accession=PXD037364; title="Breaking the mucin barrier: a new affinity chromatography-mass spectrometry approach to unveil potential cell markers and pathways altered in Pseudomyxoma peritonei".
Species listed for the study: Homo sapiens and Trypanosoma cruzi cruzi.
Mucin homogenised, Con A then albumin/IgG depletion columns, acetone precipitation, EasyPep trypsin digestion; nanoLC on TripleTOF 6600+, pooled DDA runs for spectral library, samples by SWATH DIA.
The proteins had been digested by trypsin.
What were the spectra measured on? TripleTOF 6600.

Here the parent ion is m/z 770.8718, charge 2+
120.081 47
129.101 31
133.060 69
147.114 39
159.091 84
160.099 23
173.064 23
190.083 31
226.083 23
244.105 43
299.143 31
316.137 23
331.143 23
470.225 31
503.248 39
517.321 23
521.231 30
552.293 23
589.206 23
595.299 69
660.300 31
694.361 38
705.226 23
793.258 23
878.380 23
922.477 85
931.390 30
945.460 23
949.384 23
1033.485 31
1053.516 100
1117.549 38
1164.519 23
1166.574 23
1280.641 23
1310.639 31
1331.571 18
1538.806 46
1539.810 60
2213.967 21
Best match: ETSGLMLDVGPYMK (confidence 0.99)
Molecular formula: C67H109N15O22S2
Theoretical neutral mass: 1539.7313 Da
Precursor mass error: -1.5 ppm
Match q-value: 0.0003
Organism: Homo sapiens
Residues the ladder does not order: E1-T2, S3-L5, L7-D8, G10-M13
Marked peaks: [(147.114, "y1+"), (470.225, "b5-H2O+"), (595.299, "y5+"), (694.361, "y6+"), (922.477, "y8+"), (1053.516, "y9+"), (1310.639, "y12+")]